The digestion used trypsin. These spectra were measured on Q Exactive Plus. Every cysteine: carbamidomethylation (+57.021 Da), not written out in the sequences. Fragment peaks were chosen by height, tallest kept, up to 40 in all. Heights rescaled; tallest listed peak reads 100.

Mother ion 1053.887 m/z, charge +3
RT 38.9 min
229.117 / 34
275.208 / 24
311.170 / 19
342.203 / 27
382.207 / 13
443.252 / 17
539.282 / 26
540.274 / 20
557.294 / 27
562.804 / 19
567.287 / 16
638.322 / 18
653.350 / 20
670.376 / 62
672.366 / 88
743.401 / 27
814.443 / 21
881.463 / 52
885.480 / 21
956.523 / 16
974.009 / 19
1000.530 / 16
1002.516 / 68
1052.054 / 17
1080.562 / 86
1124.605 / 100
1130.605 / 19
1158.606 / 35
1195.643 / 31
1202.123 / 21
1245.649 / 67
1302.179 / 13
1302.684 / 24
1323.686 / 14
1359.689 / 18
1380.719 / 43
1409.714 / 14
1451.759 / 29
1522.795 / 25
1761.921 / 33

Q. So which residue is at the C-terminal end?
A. Lysine, written K.

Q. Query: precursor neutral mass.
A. That works out to 3158.639 Da: (m/z − 1.00728) × 3.

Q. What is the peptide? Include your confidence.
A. DLITNISSGVGVGGGAPAAAAGGAAPAAAAAPAGGDKK
ID confidence: secure
Alternative assignments: n/a

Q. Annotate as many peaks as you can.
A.
b(2)+ 229.117
y(2)+ 275.208
int APAA 311.170
b(3)+ 342.203
int PAAAA 382.207
b(4)+ 443.252
b(5)-H2O+ 539.282
b(5)+ 557.294
y(13)++ 562.804
b(6)-NH3+ 653.350
b(6)+ 670.376
y(7)+ 672.366
y(8)+ 743.401
y(9)+ 814.443
y(22)++ 881.463
y(10)+ 885.480
y(11)+ 956.523
y(25)++ 974.009
b(10)+ 1000.530
y(26)++ 1002.516
y(27)++ 1052.054
y(28)++ 1080.562
y(13)+ 1124.605
y(30)++ 1158.606
y(14)+ 1195.643
y(31)++ 1202.123
y(32)++ 1245.649
y(33)++ 1302.179
y(33)++ isotope 1302.684
y(17)+ 1380.719
y(35)++ 1409.714
y(18)+ 1451.759
y(19)+ 1522.795
y(22)+ 1761.921

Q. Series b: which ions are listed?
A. b2, b3, b4, b5, b6 and b10.

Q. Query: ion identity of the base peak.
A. Assignment for m/z 1124.605: y(13)+, i.e. the last 13 residues (PAAAAAPAGGDKK), charge 1+.

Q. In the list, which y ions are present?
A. y2, y7, y8, y9, y10, y11, y13, y14, y17, y18, y19, y22, y25, y26, y27, y28, y30, y31, y32, y33 and y35.

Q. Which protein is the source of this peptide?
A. Large ribosomal subunit protein P1 (NEZAVI_LOCUS7586, A0A9P0MP78), residues 57 to 94.